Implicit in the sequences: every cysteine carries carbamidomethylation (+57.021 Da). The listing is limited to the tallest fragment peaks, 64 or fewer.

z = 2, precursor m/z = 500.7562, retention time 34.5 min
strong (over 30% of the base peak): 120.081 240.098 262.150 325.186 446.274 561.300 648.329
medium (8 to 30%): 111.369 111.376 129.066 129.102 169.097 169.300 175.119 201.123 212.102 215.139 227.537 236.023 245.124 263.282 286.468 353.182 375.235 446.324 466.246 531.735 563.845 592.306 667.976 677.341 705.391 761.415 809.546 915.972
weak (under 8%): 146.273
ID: (pyro)-QQISDAISR
Match probability: 99%
Chemical formula: C41H69N13O16; Mass error: -0.7 ppm; Intensity explained: 64%; Backbone bonds with an ion: 7 of 8; Organism: Homo sapiens; Order not shown by the fragments: Q1-Q2
Peak labels: y(2) = 262.150 | y(4) = 446.274 | y(6) = 648.329 | b(2) = 240.098 | y(5) = 561.300 | a(3) = 325.186 | y(7) = 761.415 | b(3) = 353.182 | a(2) = 212.102 | y(3) = 375.235 | y(2)-NH3 = 245.124 | internal-IS = 201.123 | y(1) = 175.119

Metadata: The analysed material came from Homo sapiens. Fragmented by HCD.